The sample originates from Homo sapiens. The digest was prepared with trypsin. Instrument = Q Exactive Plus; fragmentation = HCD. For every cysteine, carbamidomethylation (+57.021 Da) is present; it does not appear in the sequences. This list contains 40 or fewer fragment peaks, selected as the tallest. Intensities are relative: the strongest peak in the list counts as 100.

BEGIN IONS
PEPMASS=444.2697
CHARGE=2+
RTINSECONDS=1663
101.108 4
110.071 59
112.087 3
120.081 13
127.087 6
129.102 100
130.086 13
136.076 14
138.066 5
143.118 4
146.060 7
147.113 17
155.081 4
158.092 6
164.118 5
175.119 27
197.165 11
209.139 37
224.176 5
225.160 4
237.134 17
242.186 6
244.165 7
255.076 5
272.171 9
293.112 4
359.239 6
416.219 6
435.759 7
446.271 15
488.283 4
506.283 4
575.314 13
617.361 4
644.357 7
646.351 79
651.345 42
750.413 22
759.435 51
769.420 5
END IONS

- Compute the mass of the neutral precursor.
  886.525 Da [(m/z − 1.00728) × 2].

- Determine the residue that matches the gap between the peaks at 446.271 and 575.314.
  It works out to 129.043, which fits glutamate (E) (residue mass 129.043).

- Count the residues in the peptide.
  The peptide has 8 residues.

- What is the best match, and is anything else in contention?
  KLAETLGR
Estimated probability: 98%
Alternatives: none in contention

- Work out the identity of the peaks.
  101.11	a1
112.09	Imm-R-NH3
158.09	y1-NH3
175.12	y1
224.18	b2-H2O
225.16	b2-NH3
242.19	b2
435.76	p-NH3++
446.27	y4
575.31	y5
646.35	y6
759.44	y7
Probable co-eluting peptide: HVYEIAR/2 at m/z 444.24, with b2 237.13, y3 359.24, y4 488.28, y5 651.35, y6 750.41